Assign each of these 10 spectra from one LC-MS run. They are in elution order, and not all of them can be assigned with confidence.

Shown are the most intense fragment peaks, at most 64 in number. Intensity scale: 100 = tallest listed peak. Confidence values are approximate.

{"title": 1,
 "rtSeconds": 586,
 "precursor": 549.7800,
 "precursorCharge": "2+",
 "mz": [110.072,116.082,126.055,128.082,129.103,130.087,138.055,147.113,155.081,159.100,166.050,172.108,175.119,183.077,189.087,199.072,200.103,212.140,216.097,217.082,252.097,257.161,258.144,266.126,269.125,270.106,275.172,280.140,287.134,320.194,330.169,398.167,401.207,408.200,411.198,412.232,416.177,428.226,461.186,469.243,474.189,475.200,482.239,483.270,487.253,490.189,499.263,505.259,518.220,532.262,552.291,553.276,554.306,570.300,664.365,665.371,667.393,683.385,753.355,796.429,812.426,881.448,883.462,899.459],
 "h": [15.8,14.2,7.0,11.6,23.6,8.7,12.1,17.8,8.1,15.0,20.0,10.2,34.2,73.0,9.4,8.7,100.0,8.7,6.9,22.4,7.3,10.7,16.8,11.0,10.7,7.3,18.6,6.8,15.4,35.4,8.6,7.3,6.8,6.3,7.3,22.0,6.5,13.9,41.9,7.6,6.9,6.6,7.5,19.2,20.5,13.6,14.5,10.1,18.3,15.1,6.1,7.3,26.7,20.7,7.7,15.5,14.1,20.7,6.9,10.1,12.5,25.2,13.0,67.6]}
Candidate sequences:
1) AQSELAAH(+15.99)QK (0.75)
Assignments:
mz,ion
147.113,y1
275.172,y2
428.226,y3
499.263,y4
570.300,y5
683.385,y6
812.426,y7
899.459,y8
200.103,b2
287.134,b3
416.177,b4
129.103,y1-18
130.087,y1-17
257.161,y2-18
258.144,y2-17
411.198,y3-17
482.239,y4-17
553.276,y5-17
881.448,y8-18
505.259,y9-18(2+)
183.077,b2-17
269.125,b3-18
270.106,b3-17
398.167,b4-18
172.108,a2
189.087,internal SE-28
199.072,internal SE-18
216.097,internal QS
217.082,internal SE
330.169,internal SEL
401.207,internal SELA
110.072,imm. H

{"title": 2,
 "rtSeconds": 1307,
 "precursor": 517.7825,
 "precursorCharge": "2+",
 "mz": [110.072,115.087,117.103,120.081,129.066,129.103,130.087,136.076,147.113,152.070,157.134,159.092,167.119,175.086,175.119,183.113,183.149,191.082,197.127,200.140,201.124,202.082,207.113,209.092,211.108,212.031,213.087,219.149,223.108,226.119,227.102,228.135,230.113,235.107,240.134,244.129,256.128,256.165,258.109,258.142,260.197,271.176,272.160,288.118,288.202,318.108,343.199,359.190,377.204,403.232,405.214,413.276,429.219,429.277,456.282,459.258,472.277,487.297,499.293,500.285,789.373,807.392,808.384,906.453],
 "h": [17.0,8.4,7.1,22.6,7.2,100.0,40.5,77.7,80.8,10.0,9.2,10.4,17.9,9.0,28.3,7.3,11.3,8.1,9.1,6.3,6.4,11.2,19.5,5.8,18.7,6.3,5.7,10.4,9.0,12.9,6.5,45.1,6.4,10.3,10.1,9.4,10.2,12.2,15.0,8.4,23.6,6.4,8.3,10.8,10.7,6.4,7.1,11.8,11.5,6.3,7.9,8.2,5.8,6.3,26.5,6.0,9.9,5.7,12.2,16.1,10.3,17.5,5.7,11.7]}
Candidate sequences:
1) KVDW(+15.99)LTEK (0.75)
Assignments:
mz,ion
147.113,y1
377.204,y3
807.392,y6
906.453,y7
343.199,b3
129.103,y1-18
130.087,y1-17
359.190,y3-18
472.277,y4-18
789.373,y6-18
159.092,imm. W

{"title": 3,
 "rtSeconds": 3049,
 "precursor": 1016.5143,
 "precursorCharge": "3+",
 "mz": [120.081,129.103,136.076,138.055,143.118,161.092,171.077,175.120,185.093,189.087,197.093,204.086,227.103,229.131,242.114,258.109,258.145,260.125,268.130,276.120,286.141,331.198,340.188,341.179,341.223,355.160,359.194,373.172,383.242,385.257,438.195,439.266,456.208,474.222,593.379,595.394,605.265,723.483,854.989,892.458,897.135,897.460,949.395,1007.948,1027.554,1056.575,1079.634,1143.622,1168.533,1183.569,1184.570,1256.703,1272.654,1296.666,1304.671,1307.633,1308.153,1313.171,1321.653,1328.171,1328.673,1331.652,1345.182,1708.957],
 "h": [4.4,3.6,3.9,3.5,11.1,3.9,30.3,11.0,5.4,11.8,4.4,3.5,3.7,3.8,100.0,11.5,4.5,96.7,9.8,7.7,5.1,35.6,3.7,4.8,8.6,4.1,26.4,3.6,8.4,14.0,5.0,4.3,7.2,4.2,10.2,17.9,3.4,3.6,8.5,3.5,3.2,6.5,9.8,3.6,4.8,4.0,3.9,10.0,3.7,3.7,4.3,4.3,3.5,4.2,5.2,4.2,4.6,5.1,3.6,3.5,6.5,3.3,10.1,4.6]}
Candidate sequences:
1) TSAVPSTSTM(+31.99)SQEPELLISGM(+15.99)EKPLPLR (0.35)
Assignments:
mz,ion
175.120,y1
385.257,y3
595.394,y5
723.483,y6
1143.622,y10
1256.703,y11
1708.957,y15
854.989,y15(2+)
1345.182,y24(2+)
189.087,b2
260.125,b3
359.194,b4
1313.171,y24-64(2+)
171.077,b2-18
242.114,b3-18
341.179,b4-18
161.092,a2
331.198,a4
185.093,internal PS
227.103,internal EP
258.109,internal QE
258.145,internal EK
268.130,internal PST-18
276.120,internal STS
286.141,internal PST
340.188,internal PEL
355.160,internal QEP
373.172,internal PSTS
474.222,internal PSTST

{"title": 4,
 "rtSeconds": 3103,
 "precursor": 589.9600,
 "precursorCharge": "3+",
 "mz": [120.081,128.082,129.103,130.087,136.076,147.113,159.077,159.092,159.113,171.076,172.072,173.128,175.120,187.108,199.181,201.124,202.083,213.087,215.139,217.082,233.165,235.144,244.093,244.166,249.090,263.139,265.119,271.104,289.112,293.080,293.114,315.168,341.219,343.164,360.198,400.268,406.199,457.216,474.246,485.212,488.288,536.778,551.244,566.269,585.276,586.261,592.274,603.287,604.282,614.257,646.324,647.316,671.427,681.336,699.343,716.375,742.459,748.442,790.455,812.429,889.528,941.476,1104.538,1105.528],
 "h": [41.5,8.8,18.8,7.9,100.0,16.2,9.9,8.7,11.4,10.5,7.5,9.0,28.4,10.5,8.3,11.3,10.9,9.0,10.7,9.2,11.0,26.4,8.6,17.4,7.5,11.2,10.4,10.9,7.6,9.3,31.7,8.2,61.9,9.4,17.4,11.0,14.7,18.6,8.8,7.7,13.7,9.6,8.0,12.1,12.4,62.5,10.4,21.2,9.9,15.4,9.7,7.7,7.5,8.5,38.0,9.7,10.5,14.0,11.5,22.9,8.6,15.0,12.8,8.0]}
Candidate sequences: no reliable match

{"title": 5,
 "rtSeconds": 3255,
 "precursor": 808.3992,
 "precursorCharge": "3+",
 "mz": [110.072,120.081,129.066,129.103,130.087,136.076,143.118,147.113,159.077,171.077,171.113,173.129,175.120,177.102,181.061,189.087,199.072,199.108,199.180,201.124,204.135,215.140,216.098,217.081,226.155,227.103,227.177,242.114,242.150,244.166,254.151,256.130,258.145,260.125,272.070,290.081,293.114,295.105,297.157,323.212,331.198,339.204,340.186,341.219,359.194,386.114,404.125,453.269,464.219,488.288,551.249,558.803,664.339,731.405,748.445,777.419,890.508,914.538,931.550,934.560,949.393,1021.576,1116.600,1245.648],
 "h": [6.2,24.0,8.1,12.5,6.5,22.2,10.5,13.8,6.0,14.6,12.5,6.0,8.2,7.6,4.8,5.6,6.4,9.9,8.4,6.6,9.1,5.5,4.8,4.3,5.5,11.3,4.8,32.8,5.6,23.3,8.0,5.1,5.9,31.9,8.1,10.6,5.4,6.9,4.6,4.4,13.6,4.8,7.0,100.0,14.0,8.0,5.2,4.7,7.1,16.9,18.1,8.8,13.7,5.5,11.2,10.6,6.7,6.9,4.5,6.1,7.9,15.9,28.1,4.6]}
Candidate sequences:
1) TSAVPSTSTMSQEPELLISGMEK (0.99)
Assignments:
mz,ion
147.113,y1
464.219,y4
551.249,y5
664.339,y6
777.419,y7
890.508,y8
1116.600,y10
558.803,y10(2+)
1245.648,y11
189.087,b2
260.125,b3
359.194,b4
129.103,y1-18
130.087,y1-17
258.145,y2-18
171.077,b2-18
242.114,b3-18
331.198,a4
340.186,internal PEL
453.269,internal PELL

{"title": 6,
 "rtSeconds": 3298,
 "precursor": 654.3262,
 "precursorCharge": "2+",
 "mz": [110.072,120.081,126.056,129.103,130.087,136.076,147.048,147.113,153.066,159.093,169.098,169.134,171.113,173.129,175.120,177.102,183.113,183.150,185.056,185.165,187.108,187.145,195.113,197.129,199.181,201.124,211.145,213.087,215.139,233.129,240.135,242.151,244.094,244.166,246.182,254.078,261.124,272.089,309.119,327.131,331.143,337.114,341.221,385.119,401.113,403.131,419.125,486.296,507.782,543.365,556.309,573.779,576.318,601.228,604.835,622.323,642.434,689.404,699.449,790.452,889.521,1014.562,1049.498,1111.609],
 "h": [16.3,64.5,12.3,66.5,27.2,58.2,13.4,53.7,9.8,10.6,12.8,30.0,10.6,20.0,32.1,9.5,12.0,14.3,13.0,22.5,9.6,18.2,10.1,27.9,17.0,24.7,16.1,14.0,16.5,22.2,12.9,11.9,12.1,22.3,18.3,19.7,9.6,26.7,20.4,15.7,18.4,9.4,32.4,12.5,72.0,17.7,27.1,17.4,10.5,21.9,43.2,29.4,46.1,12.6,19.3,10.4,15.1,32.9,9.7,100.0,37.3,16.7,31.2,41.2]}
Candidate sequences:
1) SN(-17.03)SM(+15.99)VTLGC(+57.02)LVK (0.75)
Assignments:
mz,ion
147.113,y1
246.182,y2
576.318,y5
689.404,y6
790.452,y7
889.521,y8
185.056,b2
272.089,b3
419.125,b4
129.103,y1-18
130.087,y1-17
254.078,b3-18
401.113,b4-18
601.228,b6-18
244.094,a3
622.323,precursor-64(2+)
331.143,internal LGC(+57.02)

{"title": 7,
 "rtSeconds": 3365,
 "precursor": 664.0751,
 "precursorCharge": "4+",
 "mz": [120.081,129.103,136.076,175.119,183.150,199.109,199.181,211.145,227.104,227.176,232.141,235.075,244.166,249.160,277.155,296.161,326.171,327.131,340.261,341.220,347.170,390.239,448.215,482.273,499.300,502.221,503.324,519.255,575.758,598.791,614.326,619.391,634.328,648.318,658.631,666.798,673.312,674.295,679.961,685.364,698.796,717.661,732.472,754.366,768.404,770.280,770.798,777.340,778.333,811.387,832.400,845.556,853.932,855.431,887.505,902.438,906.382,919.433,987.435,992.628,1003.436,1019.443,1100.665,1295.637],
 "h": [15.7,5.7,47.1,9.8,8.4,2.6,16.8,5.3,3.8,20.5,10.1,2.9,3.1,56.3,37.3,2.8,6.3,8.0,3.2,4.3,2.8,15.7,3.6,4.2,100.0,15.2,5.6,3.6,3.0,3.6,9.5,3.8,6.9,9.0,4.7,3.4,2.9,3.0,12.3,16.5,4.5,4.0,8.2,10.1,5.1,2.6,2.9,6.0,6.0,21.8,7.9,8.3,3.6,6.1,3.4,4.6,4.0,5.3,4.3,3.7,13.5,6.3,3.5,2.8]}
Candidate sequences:
1) LYILLPLDC(+57.02)GVPDNLSM(+15.99)ADPNIR plus a calcium ion in place of two protons (+37.947 Da), site not determined (0.90)
Assignments:
mz,ion
175.119,y1
499.300,y4
614.326,y5
685.364,y6
832.400,y7
919.433,y8
1019.443,y18(2+)
277.155,b2
390.239,b3
503.324,b4
1295.637,b11
482.273,y4-17
768.404,y7-64
855.431,y8-64
987.435,y18-64(2+)
249.160,a2
183.150,internal LP-28
199.181,internal IL-28
211.145,internal LP
227.176,internal IL
235.075,internal SM(+15.99)
327.131,internal PDN
340.261,internal ILL
136.076,imm. Y

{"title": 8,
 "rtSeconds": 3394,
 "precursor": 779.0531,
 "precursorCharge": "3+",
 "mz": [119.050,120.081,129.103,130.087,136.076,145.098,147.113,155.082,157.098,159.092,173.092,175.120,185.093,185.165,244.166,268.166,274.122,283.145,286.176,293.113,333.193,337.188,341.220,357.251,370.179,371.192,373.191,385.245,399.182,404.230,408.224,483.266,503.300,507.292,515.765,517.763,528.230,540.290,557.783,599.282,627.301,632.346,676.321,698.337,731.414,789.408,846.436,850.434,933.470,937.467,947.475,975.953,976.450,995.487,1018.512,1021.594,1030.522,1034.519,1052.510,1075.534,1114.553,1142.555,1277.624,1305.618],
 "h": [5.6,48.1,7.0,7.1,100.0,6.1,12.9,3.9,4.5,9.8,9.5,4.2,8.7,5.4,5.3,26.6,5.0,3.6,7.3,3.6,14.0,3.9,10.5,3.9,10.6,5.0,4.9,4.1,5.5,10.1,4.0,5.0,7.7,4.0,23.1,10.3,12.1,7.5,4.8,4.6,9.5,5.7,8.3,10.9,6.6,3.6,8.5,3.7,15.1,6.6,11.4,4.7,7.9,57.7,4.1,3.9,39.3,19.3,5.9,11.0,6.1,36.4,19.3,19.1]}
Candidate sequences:
1) ATLVC(+57.02)LISDFYPSDVEVAWK with a sodium ion in place of a proton (+21.982 Da) (unlocalised) (0.90)
Assignments:
mz,ion
147.113,y1
333.193,y2
404.230,y3
503.300,y4
632.346,y5
731.414,y6
846.436,y7
933.470,y8
1030.522,y9
515.765,y9(2+)
975.953,y16(2+)
173.092,b2
286.176,b3
385.245,b4
995.487,b9
1142.555,b10
1305.618,b11
129.103,y1-18
130.087,y1-17
155.082,b2-18
268.166,b3-18
145.098,a2
357.251,a4
1114.553,a10
1277.624,a11
157.098,internal PS-28
185.093,internal PS
274.122,internal C(+57.02)L
373.191,internal LVC(+57.02)
528.230,internal PSDVE
627.301,internal PSDVEV
120.081,imm. F
136.076,imm. Y
159.092,imm. W
976.450,y16(2+)+i

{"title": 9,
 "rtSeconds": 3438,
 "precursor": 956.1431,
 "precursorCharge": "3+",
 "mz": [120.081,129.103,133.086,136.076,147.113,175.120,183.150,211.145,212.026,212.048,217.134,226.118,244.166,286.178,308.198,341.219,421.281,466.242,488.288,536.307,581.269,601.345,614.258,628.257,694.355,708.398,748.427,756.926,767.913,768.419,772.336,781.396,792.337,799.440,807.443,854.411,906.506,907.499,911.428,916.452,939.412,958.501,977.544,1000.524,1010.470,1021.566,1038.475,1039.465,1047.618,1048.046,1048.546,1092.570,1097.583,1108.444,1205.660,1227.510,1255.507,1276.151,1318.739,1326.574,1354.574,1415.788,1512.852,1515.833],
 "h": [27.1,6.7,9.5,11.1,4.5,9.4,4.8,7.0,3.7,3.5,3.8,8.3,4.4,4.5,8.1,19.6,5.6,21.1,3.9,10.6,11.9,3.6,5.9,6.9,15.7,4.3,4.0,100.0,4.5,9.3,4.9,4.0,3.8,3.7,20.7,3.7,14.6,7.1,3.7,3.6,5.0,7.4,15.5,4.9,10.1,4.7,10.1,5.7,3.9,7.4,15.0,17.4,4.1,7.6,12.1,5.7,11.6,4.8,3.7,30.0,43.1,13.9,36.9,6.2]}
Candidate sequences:
1) SNDPQMVAENFVPPLLDAVLIDYQR, carrying a sodium ion in place of a proton (+21.982 Da) at an undetermined site (0.90)
Assignments:
mz,ion
175.120,y1
466.242,y3
581.269,y4
694.355,y5
807.443,y6
906.506,y7
977.544,y8
1092.570,y9
1205.660,y10
1318.739,y11
1415.788,y12
708.398,y12(2+)
1512.852,y13
756.926,y13(2+)
1048.046,y18(2+)
1097.583,y19(2+)
772.336,b7
1108.444,b10
1255.507,b11
1354.574,b12
1227.510,a11
1326.574,a12
183.150,internal PL-28
211.145,internal PL
226.118,internal PQ
308.198,internal PPL
421.281,internal PPLL
536.307,internal PPLLD
120.081,imm. F
136.076,imm. Y
1048.546,y18(2+)+i

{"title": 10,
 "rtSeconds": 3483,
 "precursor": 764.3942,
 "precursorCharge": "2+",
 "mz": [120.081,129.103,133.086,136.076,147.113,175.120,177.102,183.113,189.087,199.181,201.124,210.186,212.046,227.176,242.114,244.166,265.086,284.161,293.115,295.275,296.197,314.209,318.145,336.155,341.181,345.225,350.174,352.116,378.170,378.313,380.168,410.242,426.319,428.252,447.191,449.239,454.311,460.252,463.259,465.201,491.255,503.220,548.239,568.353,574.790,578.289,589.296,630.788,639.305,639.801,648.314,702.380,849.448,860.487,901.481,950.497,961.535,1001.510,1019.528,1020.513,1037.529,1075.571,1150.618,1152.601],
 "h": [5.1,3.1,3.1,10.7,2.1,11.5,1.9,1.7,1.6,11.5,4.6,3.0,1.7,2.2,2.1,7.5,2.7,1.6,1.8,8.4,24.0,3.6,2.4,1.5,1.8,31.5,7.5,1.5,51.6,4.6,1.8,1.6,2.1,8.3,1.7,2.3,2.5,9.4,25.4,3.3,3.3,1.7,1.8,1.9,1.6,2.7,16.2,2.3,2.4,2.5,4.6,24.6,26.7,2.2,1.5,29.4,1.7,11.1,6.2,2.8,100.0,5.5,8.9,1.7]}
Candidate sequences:
1) LC(+47.98)LISTFLEDGIR (0.90)
Assignments:
mz,ion
175.120,y1
345.225,y3
460.252,y4
589.296,y5
702.380,y6
849.448,y7
950.497,y8
1037.529,y9
1150.618,y10
265.086,b2
378.170,b3
491.255,b4
578.289,b5
1019.528,y9-18
350.174,a3
463.259,a4
183.113,internal IS-18
189.087,internal ST
199.181,internal LI-28
201.124,internal IS
227.176,internal LI
296.197,internal LIS-18
314.209,internal LIS
318.145,internal STF-18
336.155,internal STF
449.239,internal ISTF
465.201,internal C(+47.98)LIS
120.081,imm. F

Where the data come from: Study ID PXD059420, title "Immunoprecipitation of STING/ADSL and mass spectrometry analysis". Organism: Homo sapiens. The peptides result from digestion with trypsin. Instrument = LTQ Orbitrap Elite; fragmentation = HCD.